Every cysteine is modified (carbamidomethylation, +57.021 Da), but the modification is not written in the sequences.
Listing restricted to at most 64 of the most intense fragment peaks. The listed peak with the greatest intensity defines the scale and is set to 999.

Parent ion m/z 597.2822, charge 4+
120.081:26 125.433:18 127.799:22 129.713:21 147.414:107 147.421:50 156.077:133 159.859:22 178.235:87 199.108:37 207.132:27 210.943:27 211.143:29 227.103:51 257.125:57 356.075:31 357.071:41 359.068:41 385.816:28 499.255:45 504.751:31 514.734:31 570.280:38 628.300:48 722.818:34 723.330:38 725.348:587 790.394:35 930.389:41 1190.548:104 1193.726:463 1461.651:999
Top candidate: TDTSNHHHIFVGDLSPEIETH
Reliability: strong
Mods: none; Chemical formula: C103H152N30O36; Calculated monoisotopic mass: 2385.0986 Da; Mass error: +0.5 ppm; Explained intensity: 66%; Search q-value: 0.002; Specificity: one end was not made by the enzyme
Identified fragments:
imm. F	120.081
y1	156.077
internal PE-CO	199.108
internal PE	227.103
y2	257.125
y4	499.255
internal PEIET	570.280
y5	628.300
b13-NH3++	722.818
y6	725.348
b8	930.389
b10	1190.548
b13	1461.651

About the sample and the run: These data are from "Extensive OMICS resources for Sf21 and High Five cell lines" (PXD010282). The study's record names Spodoptera frugiperda and Trichoplusia ni. Conditions of this sample: strain: High Five; material: cells; extract: tryptic peptides, high pH reversed-phase prefractionated; method: MaxQuant Andromeda peak list, HCD FTMS. For digestion, trypsin was used. The software merged each recognised isotope cluster into one peak at charge 1.